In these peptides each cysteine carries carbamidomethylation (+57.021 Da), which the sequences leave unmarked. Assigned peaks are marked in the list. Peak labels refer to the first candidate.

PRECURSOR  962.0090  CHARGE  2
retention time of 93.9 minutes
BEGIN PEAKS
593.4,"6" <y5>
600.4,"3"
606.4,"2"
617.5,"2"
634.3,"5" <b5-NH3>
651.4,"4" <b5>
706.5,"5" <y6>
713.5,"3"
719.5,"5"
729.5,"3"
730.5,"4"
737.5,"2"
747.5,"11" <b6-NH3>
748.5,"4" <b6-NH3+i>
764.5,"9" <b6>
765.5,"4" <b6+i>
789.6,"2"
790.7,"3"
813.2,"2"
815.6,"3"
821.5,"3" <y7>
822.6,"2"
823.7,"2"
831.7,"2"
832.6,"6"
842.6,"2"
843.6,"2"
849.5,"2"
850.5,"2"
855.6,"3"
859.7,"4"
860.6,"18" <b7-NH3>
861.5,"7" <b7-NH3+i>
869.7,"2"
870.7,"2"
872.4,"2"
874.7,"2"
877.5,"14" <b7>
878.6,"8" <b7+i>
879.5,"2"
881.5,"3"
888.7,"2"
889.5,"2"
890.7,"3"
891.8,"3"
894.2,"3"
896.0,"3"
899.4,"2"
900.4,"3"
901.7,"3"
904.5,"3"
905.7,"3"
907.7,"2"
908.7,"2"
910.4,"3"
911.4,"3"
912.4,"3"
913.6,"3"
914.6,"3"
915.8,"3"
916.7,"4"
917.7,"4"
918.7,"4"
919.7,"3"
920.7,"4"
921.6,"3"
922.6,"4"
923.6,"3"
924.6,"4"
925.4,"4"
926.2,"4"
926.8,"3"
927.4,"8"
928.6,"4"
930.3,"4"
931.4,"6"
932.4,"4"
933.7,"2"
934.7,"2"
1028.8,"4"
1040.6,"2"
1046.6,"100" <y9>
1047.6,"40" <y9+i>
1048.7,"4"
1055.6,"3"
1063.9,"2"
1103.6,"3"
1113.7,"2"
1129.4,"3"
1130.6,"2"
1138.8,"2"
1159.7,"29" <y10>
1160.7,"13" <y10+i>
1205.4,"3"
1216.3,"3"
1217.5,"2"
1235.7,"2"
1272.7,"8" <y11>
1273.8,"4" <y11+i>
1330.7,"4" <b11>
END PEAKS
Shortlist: {"FLFNEIIPQDLGFVDR": 0.50, "FIFNEILPQDLGFVDR": 0.50}

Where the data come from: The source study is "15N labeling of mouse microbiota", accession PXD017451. Recorded for this sample: organism: Mus musculus gut microbiota; material: stool; treatment: 15N-labelled diet; mixture: labelled sample plus unlabelled day 0 reference. The proteins had been digested by trypsin. Instrument and fragmentation method: LTQ Orbitrap Elite, CID. Fragment masses are of low resolution, good to about 0.5 m/z.